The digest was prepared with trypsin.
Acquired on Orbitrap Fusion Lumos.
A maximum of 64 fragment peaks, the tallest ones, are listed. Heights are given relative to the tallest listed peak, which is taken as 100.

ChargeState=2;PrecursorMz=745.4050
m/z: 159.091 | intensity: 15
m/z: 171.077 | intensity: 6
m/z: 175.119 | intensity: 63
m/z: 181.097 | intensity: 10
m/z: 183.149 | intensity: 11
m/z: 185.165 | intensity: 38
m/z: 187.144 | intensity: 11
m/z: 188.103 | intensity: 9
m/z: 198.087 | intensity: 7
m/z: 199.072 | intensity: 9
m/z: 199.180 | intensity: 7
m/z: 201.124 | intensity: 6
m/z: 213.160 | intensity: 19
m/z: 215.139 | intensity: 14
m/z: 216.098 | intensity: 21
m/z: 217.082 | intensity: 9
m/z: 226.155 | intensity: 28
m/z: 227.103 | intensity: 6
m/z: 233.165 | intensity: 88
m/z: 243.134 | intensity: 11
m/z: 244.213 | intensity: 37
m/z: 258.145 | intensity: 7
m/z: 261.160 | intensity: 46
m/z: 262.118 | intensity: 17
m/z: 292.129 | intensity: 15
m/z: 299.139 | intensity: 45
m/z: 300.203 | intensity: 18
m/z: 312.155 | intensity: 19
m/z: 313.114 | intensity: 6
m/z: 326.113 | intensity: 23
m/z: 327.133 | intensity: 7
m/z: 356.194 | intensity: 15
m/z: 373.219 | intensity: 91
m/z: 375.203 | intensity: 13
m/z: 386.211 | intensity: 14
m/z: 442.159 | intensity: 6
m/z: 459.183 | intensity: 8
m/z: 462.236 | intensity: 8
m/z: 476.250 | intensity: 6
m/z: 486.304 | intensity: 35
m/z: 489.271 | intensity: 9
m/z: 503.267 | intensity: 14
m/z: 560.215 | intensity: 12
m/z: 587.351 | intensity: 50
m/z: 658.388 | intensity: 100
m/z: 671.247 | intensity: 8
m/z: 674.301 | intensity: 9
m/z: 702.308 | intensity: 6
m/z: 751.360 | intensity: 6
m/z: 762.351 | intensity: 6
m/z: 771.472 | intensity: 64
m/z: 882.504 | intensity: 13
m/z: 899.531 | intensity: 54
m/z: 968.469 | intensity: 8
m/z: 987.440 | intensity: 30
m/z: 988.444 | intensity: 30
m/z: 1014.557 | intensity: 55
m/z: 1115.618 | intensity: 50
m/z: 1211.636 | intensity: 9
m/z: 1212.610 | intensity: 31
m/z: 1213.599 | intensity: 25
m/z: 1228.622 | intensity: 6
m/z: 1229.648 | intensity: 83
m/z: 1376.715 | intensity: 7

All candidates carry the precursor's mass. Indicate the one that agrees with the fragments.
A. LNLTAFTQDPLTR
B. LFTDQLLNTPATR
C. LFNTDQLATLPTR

Option C: LFNTDQLATLPTR. b and y ions matched in the spectrum: 3 for A, 4 for B and 13 for C.

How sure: near certain
Peak identities: y1 (175.119); TL-CO internal (187.144); NT-CO internal (188.103); NT-H2O internal (198.087); TD-H2O internal (199.072); TL internal (215.139); NT internal (216.098); TD internal (217.082); a2 (233.165); b2 (261.160); FN internal (262.118); y3-NH3 (356.194); y3 (373.219); b3 (375.203); NTDQ internal (459.183); b4 (476.250); y4 (486.304); y5 (587.351); y6 (658.388); b6-NH3 (702.308); y7 (771.472); y8-NH3 (882.504); y8 (899.531); y9 (1014.557); y11-H2O (1211.636); y11 (1229.648); y12 (1376.715)